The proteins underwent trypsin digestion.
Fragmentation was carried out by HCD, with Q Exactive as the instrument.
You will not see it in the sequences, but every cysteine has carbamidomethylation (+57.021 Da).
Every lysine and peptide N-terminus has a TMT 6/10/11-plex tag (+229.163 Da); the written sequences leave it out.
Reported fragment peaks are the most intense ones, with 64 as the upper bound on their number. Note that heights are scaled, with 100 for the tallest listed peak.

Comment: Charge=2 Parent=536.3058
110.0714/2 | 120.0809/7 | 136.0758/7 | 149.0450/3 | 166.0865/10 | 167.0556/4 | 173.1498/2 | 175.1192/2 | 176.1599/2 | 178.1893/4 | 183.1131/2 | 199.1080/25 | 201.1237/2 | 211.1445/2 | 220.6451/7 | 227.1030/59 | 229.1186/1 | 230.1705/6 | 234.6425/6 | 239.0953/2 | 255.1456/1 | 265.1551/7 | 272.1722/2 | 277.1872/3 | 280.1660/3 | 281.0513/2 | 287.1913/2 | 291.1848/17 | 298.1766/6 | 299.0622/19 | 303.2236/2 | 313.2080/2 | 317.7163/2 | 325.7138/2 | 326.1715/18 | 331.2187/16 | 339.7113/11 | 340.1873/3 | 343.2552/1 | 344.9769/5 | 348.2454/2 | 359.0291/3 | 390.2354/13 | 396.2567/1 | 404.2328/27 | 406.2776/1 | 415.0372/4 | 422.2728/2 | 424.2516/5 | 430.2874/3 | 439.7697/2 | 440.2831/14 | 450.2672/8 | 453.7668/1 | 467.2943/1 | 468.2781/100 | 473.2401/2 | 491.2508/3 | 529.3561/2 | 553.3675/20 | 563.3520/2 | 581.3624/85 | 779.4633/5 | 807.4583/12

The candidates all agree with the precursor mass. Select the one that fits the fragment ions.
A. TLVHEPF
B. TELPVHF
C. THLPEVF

Option C. Matching b and y ions: 3 for A, 3 for B and 10 for C.

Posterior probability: 98%
Fragment assignments:
b2 468.2781
b3 581.3624
internal PE 227.1030
b5++ 404.2328
internal PE-CO 199.1080
a3 553.3675
internal PEV 326.1715
b1 331.2187
a2 440.2831
b5 807.4583
b4++ 339.7113
y1 166.0865
b2-H2O 450.2672
immonium F 120.0809
y2 265.1551
whole tag 230.1705
a5 779.4633
y4 491.2508
internal LPE 340.1873
a1 303.2236
internal LP 211.1445
internal EV-CO 201.1237
y4-H2O 473.2401
b3-H2O 563.3520
immonium H 110.0714
internal EV 229.1186
b6++ 453.7668